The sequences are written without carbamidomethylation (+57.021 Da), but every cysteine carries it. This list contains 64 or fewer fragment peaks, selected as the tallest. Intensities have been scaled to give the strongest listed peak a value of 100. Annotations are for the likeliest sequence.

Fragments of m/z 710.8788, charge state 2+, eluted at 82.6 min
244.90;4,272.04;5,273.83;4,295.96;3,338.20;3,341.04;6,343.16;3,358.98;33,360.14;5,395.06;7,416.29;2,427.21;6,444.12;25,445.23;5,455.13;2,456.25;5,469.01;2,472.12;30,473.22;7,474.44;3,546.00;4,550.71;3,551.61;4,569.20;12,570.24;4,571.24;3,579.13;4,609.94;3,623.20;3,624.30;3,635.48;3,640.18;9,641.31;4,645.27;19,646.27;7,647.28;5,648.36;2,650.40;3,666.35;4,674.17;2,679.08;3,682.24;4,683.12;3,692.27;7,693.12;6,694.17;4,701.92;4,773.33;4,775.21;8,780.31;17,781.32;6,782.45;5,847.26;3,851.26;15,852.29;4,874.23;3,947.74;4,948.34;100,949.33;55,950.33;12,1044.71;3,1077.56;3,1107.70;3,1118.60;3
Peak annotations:
- y9, 948.34
- y9 isotope, 949.33
- b3, 358.98
- y4 or b4, 472.12
- a4, 444.12
- y12-H2O 2+ or y12-NH3 2+, 645.27
- y7, 780.31
- y8 or b8, 851.26
- y5 or b5, 569.20
- b6, 640.18
- b3-H2O, 341.04
- y7 isotope, 781.32
- y2, 272.04
- b3 isotope, 360.14
- b6 isotope, 641.31
- b2, 244.90
- y3, 343.16
- b6-NH3, 623.20
Best match: LMNLPAPNPEAPR at M+1
Est. probability: 90%
Mods: none
Theoretical neutral mass: 1418.7340 Da
Explained intensity: 65%

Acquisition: The origin of the sample is Escherichia coli. Sample details: material: cells. The digesting enzyme was trypsin. Precursors were fragmented using CID; instrument: LTQ Orbitrap Elite. Fragments were measured at unit resolution, so match them within 0.5 m/z.